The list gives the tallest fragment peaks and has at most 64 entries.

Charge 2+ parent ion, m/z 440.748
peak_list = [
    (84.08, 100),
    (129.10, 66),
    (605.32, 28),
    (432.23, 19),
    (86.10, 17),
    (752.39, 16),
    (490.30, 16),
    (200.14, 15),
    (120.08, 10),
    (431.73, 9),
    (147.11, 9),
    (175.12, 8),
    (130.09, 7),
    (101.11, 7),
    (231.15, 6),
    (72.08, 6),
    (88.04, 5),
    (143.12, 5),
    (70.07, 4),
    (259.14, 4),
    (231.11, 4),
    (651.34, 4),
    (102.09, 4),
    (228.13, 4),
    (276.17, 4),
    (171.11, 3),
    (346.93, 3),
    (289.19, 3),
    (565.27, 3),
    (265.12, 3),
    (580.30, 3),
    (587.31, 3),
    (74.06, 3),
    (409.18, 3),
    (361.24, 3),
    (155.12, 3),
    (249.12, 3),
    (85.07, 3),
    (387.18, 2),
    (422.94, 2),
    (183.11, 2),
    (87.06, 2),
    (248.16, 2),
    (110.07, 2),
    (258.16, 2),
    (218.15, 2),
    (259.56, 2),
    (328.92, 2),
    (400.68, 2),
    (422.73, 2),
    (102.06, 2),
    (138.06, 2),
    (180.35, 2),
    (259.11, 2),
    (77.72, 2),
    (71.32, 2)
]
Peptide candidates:
* KFDTLTR (near certain, 99%)
Formula: C39H65N11O12 | Calculated mass: 879.4814 Da | Share of listed intensity explained: 56% | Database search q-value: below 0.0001 | Source protein: DEAD-box ATP-dependent RNA helicase CshA (cshA, A0ABM5M4I0) | Protein positions: 228-234 | Measured neutral mass: 879.481 Da | Order taken from the database: T4-L5
Fragment assignments:
- 175.12: y1+
- 490.30: y4+
- 752.39: y6+
- 276.17: b2+
- 605.32: b5+
- 587.31: y5-H2O+
- 258.16: b2-H2O+
- 259.14: b2-NH3+
- 101.11: a1+
- 431.73: precursor-H2O++
- 432.23: precursor-NH3++
- 74.06: immonium T
- 84.08: immonium K-NH3
- 86.10: immonium L/I
- 88.04: immonium D
- 120.08: immonium F

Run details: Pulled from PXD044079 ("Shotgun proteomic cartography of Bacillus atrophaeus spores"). Sample: Bacillus atrophaeus ATCC 9372. Digest: trypsin. Spectra from Q Exactive HF.